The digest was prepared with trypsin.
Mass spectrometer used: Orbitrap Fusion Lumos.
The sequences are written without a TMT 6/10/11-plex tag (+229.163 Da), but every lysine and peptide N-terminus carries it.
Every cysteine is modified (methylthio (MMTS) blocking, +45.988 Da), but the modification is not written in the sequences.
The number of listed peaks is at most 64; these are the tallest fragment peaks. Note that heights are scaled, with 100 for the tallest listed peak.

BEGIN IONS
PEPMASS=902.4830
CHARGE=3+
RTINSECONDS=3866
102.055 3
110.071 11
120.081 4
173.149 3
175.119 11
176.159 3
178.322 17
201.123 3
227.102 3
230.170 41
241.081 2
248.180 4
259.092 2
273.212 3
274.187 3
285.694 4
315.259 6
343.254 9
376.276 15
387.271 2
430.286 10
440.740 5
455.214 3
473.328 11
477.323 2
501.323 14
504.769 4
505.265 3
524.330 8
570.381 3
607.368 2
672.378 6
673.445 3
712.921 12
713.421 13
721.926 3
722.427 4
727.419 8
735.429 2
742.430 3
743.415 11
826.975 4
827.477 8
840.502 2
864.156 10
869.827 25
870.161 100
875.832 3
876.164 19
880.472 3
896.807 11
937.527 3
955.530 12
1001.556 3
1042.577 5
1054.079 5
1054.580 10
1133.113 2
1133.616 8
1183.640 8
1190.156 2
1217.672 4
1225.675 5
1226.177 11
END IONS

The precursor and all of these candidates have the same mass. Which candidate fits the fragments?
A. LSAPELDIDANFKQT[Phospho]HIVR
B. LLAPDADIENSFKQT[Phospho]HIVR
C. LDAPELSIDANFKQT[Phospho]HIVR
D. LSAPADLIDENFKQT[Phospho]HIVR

The answer is A, LSAPELDIDANFKQT[Phospho]HIVR. Series b and y, matched ions: 11 for A, 5 for B, 7 for C and 7 for D.

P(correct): 99%
What each peak is: 102.06: immonium E, 110.07: immonium H, 120.08: immonium F, 175.12: y1, 230.17: whole tag, 274.19: y2, 315.26: a1, 343.25: b1, 387.27: y3, 430.29: b2, 455.21: int(PELD), 473.33: a3, 501.32: b3, 524.33: y4, 607.37: y5-98, 712.92: y10-98^2+, 713.42: y10-98^2+ 13C, 727.42: b5, 735.43: y6-98, 826.98: y12-98^2+, 827.48: y12-98^2+ 13C, 840.50: b6, 869.83: parent-98^3+, 896.81: parent-17^3+, 937.53: b7-18, 955.53: b7, 1042.58: b15-98^2+, 1054.08: y16-98^2+, 1054.58: y16-98^2+ 13C, 1133.11: y18-98^2+, 1183.64: b9